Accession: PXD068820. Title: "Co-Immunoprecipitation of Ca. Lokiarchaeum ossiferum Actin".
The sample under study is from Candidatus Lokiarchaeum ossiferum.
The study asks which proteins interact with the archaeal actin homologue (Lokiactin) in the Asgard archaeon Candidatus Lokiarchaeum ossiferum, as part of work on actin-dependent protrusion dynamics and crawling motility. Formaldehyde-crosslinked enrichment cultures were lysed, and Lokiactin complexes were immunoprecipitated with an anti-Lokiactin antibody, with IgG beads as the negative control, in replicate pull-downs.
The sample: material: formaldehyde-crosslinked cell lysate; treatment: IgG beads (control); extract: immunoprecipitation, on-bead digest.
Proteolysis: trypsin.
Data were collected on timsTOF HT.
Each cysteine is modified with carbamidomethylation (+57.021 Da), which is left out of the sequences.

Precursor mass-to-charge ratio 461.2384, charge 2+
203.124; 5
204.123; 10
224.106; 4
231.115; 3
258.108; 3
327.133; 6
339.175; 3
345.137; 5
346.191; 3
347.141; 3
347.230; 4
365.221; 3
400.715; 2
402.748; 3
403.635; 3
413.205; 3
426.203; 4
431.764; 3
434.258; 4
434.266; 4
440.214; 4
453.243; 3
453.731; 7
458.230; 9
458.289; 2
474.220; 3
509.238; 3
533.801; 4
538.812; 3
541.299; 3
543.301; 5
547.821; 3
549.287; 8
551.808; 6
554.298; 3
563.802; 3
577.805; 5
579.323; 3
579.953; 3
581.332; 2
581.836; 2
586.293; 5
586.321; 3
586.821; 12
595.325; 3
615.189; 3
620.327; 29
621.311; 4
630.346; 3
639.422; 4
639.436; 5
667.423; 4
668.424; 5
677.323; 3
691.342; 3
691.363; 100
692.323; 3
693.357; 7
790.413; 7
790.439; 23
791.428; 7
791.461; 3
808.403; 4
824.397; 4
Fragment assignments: 203.124 (a(2)), 231.115 (b(2)), 258.108 (int AAD), 346.191 (y(7)^2), 347.230 (y(3)), 434.258 (y(4)), 549.287 (y(5)), 620.327 (y(6)), 691.363 (y(7)), 790.439 (y(8))
ID: MVAADSLSK [0.99]
Modified residues: none; Formula: C38H68N10O14S; Mass error: -1.6 ppm; Protein: Chromosome partition protein Smc (NEF87_002546, A0ABY6HUL0); Location: 150-158; Protein's organism: Candidatus Lokiarchaeum; Precursor neutral mass: 920.462 Da